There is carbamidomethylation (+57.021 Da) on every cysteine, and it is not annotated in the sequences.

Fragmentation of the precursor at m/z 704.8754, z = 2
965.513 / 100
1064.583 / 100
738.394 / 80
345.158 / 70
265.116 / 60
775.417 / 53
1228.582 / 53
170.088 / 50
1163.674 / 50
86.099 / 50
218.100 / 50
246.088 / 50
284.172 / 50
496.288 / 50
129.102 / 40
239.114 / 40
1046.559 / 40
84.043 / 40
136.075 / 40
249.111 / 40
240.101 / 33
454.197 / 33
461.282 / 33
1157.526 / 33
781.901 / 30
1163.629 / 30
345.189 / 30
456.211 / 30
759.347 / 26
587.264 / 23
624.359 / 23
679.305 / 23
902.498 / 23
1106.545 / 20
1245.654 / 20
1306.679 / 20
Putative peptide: NMVVNINQTFTK (90%)
PTMs: none
Precursor mass error: +12.9 ppm
Share of listed intensity explained: 37%
Cleavages seen: 3 of 11
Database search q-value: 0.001
Observed mass: 1407.736 Da
Residues whose order the peaks leave open: N1-M2, N5-K12
Fragment matches:
  965.513 y8
  1064.583 y9
  1163.629 y10
  246.088 b2
  345.158 b3
  129.102 y1-H2O
  1046.559 y9-H2O
  218.100 a2
  84.043 imm. Q-NH3
  86.099 imm. L/I

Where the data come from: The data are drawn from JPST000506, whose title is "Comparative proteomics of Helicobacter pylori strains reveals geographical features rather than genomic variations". Digestion enzyme: trypsin.